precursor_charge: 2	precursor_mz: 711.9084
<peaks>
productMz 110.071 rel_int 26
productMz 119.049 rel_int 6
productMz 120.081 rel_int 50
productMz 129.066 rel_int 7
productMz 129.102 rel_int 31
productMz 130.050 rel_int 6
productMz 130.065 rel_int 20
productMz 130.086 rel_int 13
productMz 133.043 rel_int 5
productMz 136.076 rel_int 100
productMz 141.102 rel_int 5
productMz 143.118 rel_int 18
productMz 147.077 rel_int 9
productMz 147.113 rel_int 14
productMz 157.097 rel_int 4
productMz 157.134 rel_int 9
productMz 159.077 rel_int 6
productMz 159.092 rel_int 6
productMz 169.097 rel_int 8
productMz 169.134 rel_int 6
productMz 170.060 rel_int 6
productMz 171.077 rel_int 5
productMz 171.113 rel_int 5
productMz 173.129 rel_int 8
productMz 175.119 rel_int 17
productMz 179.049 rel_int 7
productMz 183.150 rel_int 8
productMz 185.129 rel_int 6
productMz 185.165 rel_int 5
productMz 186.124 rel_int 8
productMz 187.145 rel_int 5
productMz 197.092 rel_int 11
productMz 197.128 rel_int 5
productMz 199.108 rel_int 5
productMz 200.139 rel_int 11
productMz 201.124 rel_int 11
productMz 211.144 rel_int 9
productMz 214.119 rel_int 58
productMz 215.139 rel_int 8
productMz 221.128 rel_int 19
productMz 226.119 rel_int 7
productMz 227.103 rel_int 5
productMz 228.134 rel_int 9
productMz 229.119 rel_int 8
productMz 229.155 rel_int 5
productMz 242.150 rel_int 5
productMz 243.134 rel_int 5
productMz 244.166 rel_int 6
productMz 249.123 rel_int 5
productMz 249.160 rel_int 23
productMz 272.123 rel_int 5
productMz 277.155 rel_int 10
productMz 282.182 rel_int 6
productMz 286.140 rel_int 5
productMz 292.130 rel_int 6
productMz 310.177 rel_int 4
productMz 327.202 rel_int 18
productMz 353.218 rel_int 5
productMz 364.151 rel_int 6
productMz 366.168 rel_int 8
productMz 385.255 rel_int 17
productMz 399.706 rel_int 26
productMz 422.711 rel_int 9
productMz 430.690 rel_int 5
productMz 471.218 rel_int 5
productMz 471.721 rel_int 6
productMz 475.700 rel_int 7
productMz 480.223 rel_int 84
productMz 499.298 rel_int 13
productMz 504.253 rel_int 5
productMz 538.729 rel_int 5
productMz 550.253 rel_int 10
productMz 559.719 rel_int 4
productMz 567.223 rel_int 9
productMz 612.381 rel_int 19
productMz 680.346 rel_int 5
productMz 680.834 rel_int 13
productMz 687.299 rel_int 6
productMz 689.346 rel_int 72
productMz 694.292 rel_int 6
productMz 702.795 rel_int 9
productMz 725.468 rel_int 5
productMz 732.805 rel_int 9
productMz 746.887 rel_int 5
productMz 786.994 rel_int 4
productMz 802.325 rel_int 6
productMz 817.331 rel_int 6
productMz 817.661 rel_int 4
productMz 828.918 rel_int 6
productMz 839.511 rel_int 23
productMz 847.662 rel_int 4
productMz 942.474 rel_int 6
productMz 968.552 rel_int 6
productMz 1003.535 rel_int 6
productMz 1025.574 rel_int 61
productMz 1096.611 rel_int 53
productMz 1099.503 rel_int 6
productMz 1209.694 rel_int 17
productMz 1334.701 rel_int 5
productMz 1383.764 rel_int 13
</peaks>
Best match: VNLAGENILNPLR (0.99)
Precursor error: +2.2 ppm | Cleavages seen: 10 of 12 | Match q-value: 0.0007 | Source protein: Epimerase family protein SDR39U1 (SDR39U1, Q17QH8) | Cleavage: one end was not made by the enzyme | Residues whose order the peaks leave open: V1-N2, P11-L12
What each peak is:
  175.119 y1
  186.124 a2
  197.092 b2-NH3
  214.119 b2
  242.150 int. LAG
  310.177 b3-NH3
  327.202 b3
  385.255 y3
  499.298 y4
  612.381 y5
  725.468 y6
  839.511 y7
  968.552 y8
  1025.574 y9
  1096.611 y10
  1209.694 y11

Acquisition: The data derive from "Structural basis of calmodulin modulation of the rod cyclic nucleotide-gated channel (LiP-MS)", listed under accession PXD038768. Sample origin: Bos taurus. The sample: material: rod outer segment membranes. The protein sample was treated with trypsin for digestion. The fragmentation method was HCD, and the measurements were made on Orbitrap Exploris 480.